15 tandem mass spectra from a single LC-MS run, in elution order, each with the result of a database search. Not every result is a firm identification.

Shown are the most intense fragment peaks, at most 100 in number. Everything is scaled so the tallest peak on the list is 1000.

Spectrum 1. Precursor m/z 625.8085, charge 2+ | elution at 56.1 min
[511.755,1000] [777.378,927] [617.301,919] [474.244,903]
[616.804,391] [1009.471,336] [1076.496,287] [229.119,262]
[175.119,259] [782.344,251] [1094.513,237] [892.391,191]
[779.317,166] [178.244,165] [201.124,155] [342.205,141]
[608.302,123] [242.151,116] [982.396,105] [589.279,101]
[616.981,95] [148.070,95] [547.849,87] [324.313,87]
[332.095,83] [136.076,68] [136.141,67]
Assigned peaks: no assignments
Peptide call: unidentified

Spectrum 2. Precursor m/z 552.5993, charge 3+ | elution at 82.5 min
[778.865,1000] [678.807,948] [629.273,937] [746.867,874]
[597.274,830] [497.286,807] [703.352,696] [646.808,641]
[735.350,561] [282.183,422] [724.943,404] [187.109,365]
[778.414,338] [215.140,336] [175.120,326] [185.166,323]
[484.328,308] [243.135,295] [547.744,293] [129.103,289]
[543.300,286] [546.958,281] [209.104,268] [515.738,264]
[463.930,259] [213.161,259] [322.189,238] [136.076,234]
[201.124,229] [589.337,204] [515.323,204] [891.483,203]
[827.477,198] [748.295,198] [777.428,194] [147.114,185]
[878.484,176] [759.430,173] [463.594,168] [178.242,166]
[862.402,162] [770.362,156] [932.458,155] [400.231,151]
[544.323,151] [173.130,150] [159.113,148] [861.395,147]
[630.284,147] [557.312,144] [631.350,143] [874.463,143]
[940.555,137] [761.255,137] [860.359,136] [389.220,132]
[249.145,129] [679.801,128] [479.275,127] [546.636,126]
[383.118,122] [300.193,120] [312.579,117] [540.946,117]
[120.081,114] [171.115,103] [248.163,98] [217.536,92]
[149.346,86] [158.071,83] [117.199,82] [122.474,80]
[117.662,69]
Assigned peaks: 175.120 y1+ +R | 400.231 y4+ +PGA | 497.286 y5+ +P | 249.145 y5++ | 547.744 y10++ | 629.273 y11++ +Y | 678.807 y12++ +V | 735.350 y13++ +L | 778.865 y14++ +S | 187.109 b2+ +VS | 300.193 b3+ +L | 515.738 y10-CH4SO++ | 597.274 y11-CH4SO++ | 646.808 y12-CH4SO++ | 703.352 y13-CH4SO++ | 746.867 y14-CH4SO++ | 282.183 b3-H2O+ | 544.323 b5-H2O+ | 159.113 a2+ | 136.076 imm Y
Peptide call: VSLVYGQM[+15.9949]NEPPGAR + a sodium ion in place of a proton (+21.982 Da) (site open), good

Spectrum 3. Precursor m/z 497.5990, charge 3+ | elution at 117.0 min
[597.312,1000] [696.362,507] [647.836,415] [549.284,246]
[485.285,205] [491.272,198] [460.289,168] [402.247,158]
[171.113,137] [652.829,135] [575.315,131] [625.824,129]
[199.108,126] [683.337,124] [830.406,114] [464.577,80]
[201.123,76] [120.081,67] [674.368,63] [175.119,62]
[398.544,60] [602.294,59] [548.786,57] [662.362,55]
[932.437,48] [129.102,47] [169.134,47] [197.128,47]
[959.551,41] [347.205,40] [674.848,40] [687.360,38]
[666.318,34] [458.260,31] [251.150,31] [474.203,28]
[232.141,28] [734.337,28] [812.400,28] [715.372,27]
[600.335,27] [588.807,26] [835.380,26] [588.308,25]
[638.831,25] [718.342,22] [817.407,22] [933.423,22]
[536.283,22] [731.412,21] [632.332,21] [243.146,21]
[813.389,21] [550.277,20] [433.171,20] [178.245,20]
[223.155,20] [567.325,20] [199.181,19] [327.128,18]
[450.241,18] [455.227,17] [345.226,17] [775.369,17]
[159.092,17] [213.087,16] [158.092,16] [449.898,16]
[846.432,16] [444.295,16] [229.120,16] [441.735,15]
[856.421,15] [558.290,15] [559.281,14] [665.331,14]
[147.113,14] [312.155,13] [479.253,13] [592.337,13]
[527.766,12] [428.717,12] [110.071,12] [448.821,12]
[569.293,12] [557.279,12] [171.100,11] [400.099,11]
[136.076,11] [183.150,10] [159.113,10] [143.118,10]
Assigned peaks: no assignments
Peptide call: no reliable match

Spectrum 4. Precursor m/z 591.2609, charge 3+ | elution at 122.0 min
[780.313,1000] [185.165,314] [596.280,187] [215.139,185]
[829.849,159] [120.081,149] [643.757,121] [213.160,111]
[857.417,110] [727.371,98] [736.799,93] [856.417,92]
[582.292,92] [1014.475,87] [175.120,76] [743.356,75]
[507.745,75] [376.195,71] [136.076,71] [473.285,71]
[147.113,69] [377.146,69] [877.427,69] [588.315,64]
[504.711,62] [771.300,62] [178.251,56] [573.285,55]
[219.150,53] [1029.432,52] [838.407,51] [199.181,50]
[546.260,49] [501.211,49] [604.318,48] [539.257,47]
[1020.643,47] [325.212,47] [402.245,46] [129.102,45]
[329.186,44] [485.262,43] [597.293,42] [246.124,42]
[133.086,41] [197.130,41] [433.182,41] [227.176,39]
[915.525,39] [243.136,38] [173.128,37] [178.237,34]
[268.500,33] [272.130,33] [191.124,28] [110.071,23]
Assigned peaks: 175.120 y1+ +R | 376.195 y3+ +SN | 539.257 y4+ +Y | 596.280 y5+ +G | 743.356 y6+ +F | 504.711 y8++ +NE[+21.9819] | 643.757 y10++ +YD | 736.799 y11++ +W | 780.313 y12++ +S | 829.849 y13++ +V | 213.160 b2+ +LV | 1029.432 b8+ | 771.300 y12-H2O++ | 185.165 a2+ | 120.081 imm F | 136.076 imm Y
Peptide call: LVSWYDNEFGYSNR, carrying a sodium ion in place of a proton (+21.982 Da) at an undetermined site, good

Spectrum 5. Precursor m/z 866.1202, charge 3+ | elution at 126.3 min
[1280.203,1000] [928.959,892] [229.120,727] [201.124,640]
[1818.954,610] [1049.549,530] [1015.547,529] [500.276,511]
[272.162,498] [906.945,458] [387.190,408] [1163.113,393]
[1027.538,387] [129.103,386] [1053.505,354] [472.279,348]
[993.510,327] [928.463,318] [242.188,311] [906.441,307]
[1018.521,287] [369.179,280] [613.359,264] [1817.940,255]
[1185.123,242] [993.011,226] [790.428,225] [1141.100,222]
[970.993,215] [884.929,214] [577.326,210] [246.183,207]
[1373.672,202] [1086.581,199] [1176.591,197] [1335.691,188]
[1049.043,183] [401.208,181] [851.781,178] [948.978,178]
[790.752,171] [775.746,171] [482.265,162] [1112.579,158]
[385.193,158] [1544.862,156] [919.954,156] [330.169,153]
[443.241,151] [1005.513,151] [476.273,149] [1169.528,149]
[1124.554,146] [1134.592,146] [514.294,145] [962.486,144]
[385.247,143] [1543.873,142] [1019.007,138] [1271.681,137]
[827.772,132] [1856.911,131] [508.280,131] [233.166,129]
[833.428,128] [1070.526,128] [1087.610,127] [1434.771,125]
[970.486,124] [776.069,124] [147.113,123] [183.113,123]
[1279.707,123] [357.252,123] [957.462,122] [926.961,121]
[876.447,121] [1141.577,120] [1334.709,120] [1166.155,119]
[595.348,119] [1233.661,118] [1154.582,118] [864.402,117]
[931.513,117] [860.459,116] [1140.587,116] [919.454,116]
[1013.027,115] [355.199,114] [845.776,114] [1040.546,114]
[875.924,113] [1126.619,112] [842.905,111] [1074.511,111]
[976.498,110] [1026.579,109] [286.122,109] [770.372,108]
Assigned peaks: no assignments
Peptide call: not identified

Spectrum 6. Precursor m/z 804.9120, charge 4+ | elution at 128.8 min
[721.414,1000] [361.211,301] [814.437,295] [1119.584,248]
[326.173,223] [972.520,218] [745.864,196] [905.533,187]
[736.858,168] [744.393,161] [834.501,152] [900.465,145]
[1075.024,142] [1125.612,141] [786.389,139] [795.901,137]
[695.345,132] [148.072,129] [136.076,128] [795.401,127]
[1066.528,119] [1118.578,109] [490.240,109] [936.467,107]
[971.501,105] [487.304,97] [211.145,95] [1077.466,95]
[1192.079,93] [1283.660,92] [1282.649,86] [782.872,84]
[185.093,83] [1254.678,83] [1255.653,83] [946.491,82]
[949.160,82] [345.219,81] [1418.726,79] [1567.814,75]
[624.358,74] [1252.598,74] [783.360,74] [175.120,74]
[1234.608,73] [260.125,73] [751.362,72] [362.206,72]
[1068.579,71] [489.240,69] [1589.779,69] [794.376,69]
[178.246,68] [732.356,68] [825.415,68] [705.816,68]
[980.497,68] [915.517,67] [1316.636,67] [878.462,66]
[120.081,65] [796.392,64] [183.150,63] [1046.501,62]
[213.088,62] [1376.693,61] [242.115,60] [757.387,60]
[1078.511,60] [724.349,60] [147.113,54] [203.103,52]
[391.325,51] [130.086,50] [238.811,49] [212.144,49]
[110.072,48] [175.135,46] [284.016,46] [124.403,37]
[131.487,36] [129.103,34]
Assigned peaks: 175.120 y1+ +R | 487.304 y4+ +AIQ | 624.358 y5+ +H | 721.414 y6+ +P | 361.211 y6++ | 834.501 y7+ +L | 905.533 y8+ +A | 1068.579 y9+ +Y | 1125.612 y10+ +G | 1254.678 y11+ +E | 814.437 y14++ +PIY | 1316.636 y24++ | 203.103 b2+ +TT | 260.125 b3+ +G | 1252.598 b13+ | 695.345 b14++ +H | 745.864 b15++ +T | 1589.779 b16+ +V | 795.401 b16++ | 900.465 b18++ +PI | 1046.501 b20++ +YE | 1075.024 b21++ +G | 1192.079 b23++ +YA | 757.387 y13-NH3++ | 185.093 b2-H2O+ | 242.115 b3-H2O+ | 1234.608 b13-H2O+ | 736.858 b15-H2O++ | 786.389 b16-H2O++ | 183.150 internal-PI-CO | 211.145 internal-PI | 110.072 imm H | 136.076 imm Y | 795.901 b16++ 13C
Peptide call: TTGIVLDTGDGVTHTVPIYEGYALPHAIQR with a sodium ion in place of a proton (+21.982 Da) (unlocalised), good

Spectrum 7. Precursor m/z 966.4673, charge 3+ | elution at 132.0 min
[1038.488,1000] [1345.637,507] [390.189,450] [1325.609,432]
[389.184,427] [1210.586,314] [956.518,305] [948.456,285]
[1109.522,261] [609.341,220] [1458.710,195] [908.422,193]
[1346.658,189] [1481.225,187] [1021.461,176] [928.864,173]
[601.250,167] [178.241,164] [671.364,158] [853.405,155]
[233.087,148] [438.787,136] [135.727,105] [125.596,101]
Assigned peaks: 609.341 y5+ | 853.405 y7+ +ED | 1038.488 y9+ +GQ | 1109.522 y10+ +A | 1210.586 y11+ +T | 1325.609 y12+ +D | 1345.637 b12+ | 1458.710 b13+ +I | 1021.461 y9-NH3+
Peptide call: KVVLDGEEC[+57.0215]SIDILDTAGQEDYSAIR picked at isotope +1, good

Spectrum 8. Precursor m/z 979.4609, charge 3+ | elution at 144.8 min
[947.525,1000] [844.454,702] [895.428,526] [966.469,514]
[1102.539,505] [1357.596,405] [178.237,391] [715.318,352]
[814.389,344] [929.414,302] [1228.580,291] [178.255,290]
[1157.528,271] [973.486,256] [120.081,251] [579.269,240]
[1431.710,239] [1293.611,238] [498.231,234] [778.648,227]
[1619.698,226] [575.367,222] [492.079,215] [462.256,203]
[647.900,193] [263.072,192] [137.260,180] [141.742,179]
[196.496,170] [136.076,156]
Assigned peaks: 462.256 y4+ | 844.454 y7+ +PVW | 973.486 y8+ +E | 1102.539 y9+ +E | 1431.710 y12+ +DTL | 715.318 b6+ | 814.389 b7+ +V | 929.414 b8+ +D | 1157.528 b10+ +LD | 579.269 b10++ | 1228.580 b11+ +A | 1357.596 b12+ +E | 1619.698 b14+ +FD | 1293.611 b12-CH4SO+ | 120.081 imm F
Peptide call: RGPM[+15.9949]QEVDLDAEFDTLEEPVWDTVK picked at isotope +1, good or RGP[+15.9949]MQEVDLDAEFDTLEEPVWDTVK picked at isotope +1, speculative
Positional isomers that this scan does not fully resolve.

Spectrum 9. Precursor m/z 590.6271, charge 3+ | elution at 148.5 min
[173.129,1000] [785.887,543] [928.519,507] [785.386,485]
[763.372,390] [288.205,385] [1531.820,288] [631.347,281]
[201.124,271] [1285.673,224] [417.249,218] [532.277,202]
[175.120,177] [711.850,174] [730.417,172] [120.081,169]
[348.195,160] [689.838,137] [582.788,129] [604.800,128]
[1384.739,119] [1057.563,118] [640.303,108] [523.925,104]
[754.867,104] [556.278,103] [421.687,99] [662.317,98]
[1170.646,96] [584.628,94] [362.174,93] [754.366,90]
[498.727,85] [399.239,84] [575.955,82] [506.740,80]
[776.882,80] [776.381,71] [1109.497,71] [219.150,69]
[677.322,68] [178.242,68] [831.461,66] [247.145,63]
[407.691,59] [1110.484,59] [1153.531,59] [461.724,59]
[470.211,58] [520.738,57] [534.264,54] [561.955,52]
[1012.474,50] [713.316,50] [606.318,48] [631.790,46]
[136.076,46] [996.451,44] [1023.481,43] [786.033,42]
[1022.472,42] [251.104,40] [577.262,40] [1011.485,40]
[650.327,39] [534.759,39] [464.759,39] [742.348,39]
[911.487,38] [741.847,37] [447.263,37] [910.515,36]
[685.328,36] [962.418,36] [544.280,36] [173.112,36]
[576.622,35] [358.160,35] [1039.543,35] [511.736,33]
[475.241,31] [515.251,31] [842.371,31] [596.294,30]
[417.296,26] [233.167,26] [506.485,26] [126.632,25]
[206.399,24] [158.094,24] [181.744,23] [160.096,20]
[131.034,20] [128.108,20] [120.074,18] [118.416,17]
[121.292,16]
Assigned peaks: 175.120 y1+ +R | 288.205 y2+ +I | 417.249 y3+ +E | 532.277 y4+ +D | 631.347 y5+ +V | 730.417 y6+ +V | 831.461 y7+ +T | 928.519 y8+ +P | 464.759 y8++ | 1057.563 y9+ +E | 1170.646 y10+ +L | 662.317 y11++ +D[+37.9469] | 711.850 y12++ +V | 785.386 y13++ +F | 523.925 y13+++ | 201.124 b2+ +SI | 348.195 b3+ +F | 447.263 b4+ +V | 713.316 b6+ +D[+37.9469]L | 842.371 b7+ +E | 158.094 y1-NH3+ | 399.239 y3-H2O+ | 515.251 y4-NH3+ | 910.515 y8-H2O+ | 911.487 y8-NH3+ | 1039.543 y9-H2O+ | 776.381 y13-H2O++ | 776.882 y13-NH3++ | 1022.472 b9-H2O+ | 173.129 a2+ | 685.328 a6+ | 584.628 precursor-H2O+++ | 219.150 internal-FV-CO | 247.145 internal-FV | 120.081 imm F | 785.887 y13++ 13C | 1023.481 b9-H2O+ 13C
Peptide call: SIFVDLEPTVVDEIR with a calcium ion in place of two protons (+37.947 Da); the site is not settled, good

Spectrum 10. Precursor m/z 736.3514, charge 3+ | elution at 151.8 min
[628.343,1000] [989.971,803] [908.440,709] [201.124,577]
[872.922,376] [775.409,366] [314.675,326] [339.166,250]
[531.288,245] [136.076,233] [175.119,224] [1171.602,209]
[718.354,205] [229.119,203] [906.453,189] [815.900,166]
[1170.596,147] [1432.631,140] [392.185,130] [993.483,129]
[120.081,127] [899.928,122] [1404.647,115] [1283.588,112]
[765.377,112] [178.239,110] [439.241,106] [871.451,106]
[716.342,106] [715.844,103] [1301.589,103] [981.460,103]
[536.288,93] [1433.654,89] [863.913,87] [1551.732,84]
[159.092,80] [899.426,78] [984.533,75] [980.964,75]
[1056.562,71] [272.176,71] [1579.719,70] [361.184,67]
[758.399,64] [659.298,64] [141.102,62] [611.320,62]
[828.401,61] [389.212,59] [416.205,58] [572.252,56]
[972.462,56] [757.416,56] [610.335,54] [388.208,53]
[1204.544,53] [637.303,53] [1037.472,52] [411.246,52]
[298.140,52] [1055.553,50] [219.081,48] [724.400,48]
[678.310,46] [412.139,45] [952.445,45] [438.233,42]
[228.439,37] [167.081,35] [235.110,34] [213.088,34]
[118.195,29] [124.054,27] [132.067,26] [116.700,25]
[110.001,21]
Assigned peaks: no assignments
Peptide call: unidentified

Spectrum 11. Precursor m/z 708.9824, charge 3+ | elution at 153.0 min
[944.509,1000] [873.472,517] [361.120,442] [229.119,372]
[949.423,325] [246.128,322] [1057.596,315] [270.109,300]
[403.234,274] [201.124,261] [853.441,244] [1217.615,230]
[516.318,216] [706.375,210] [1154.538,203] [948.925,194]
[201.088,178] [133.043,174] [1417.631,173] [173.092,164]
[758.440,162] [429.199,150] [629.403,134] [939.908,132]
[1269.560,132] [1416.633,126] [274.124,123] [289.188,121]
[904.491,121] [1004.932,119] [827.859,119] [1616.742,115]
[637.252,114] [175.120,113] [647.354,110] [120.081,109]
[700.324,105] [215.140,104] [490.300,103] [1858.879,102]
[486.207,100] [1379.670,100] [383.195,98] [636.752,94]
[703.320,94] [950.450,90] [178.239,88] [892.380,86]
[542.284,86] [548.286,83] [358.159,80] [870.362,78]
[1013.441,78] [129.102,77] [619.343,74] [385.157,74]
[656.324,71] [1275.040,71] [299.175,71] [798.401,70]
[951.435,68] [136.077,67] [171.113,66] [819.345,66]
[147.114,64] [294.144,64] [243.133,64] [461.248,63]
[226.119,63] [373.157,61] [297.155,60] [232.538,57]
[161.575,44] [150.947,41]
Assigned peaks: 175.120 y1+ +R | 490.300 y4+ +TLT | 619.343 y5+ +E | 706.375 y6+ +S | 853.441 y7+ +F | 1154.538 y10+ +GED | 1269.560 y11+ +D | 1416.633 y12+ +F | 1616.742 y14+ +SL | 892.380 y15++ +E[+37.9469] | 948.925 y16++ +I | 1013.441 y17++ +E | 229.119 b2+ +VE | 939.908 y16-H2O++ | 1004.932 y17-NH3++ | 201.124 a2+ | 120.081 imm F | 949.423 y16++ 13C | 1417.631 y12+ 13C
Peptide call: VEIESLFDGEDFSETLTR plus a calcium ion in place of two protons (+37.947 Da), site not determined, good

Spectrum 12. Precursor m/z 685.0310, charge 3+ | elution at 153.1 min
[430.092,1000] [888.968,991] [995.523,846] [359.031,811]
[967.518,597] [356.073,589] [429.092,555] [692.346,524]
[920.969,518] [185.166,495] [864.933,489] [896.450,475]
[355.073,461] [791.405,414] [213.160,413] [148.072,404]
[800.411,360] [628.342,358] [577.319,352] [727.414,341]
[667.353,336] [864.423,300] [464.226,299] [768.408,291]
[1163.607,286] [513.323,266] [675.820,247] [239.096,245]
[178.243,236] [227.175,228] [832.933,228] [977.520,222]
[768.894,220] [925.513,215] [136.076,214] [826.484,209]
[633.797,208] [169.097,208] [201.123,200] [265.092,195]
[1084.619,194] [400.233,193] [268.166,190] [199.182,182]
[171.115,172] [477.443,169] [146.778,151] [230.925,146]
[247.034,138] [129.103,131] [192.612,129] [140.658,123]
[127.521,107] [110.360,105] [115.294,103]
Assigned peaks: 464.226 y4+ | 577.319 y5+ +L | 692.346 y6+ +D | 791.405 y7+ +V | 864.423 y16++ | 920.969 y17++ +L | 977.520 y18++ +I | 213.160 b2+ +VI | 896.450 b8+ | 995.523 b9+ +V | 1163.607 b11+ +PA | 400.233 y4-CH4SO+ | 628.342 y6-CH4SO+ | 727.414 y7-CH4SO+ | 826.484 y8-CH4SO+ | 888.968 y17-CH4SO++ | 185.166 a2+ | 967.518 a9+ | 268.166 internal-VPA
Peptide call: VILQDFTGVPAVVDLAAM[+15.9949]R, carrying a sodium ion in place of a proton (+21.982 Da) at an undetermined site, good

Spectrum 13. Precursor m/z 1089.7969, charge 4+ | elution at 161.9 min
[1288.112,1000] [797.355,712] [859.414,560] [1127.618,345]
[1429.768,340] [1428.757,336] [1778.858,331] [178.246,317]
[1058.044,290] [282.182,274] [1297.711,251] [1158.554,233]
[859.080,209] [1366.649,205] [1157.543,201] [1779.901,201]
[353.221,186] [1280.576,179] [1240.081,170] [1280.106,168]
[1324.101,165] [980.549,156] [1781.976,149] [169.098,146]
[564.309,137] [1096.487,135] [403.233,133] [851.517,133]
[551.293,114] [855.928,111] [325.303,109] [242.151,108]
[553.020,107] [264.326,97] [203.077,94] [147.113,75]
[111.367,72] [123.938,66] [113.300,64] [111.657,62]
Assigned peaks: 147.113 y1+ +K | 403.233 y4+ +NAA | 1366.649 y12+ | 1778.858 y16+ | 1288.112 y23++ | 859.080 y23+++ | 980.549 b9+ | 1127.618 b10+ +F | 564.309 b10++ | 1297.711 b12+ +VA | 1428.757 b13+ +M | 282.182 internal-PAL | 353.221 internal-PALA | 859.414 y23+++ 13C | 1429.768 b13+ 13C
Peptide call: KLLGDPNLEFVAMPALAPPEVQMDPAMIAEYEKDLDNAAK picked at isotope +1, tentative

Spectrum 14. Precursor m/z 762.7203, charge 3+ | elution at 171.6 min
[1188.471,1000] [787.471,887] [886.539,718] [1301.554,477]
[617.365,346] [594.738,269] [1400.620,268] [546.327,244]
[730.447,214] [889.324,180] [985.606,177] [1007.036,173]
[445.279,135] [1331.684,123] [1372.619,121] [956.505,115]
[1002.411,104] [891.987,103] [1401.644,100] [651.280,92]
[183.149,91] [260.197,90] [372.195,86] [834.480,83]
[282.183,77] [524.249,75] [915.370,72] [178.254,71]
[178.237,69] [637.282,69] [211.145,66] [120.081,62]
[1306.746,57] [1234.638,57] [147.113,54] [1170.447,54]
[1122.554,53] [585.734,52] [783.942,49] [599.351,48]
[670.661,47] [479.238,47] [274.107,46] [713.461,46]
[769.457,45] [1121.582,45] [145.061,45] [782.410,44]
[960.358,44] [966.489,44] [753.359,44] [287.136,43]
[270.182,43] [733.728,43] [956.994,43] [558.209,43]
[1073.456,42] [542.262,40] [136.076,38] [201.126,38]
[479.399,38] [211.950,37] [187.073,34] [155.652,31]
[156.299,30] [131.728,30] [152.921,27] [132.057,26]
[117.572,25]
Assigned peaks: no assignments
Peptide call: unknown

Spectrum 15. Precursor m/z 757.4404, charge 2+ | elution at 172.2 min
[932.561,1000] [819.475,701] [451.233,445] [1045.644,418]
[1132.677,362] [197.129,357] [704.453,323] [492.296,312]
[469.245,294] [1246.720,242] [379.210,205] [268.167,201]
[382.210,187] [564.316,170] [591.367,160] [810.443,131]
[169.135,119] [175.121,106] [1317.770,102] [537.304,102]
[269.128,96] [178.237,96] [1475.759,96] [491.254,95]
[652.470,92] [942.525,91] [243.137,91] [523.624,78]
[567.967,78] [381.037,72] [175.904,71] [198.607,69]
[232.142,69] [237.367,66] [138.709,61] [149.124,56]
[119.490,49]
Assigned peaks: 175.121 y1+ +R | 232.142 y2+ +G | 379.210 y3+ +F | 492.296 y4+ +I | 591.367 y5+ +V | 704.453 y6+ +L | 819.475 y7+ +D | 932.561 y8+ +L | 1045.644 y9+ +L | 1132.677 y10+ +S | 1246.720 y11+ +N | 1317.770 y12+ +A | 197.129 b2+ +[+26.0157]-LG | 268.167 b3+ +A | 382.210 b4+ +N | 469.245 b5+ +S | 810.443 b8+ +LLD | 451.233 b5-H2O+ | 564.316 b6-H2O+ | 169.135 a2+
Peptide call: [+26.0157]-LGANSLLDLVIFGR, good

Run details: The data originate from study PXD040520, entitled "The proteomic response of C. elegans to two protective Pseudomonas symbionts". The sample material stems from Caenorhabditis elegans. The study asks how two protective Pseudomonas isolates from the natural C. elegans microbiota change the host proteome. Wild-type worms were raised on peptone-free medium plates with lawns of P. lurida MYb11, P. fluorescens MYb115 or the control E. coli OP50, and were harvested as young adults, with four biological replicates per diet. Experimental condition: material: whole body; genotype: wild type; treatment: Pseudomonas lurida MYb11; time: 12 h post L4 (young adult); medium: peptone-free medium plates. The protein sample was treated with trypsin for digestion. Mass spectrometer: Orbitrap Fusion Lumos. Fragmentation method: HCD.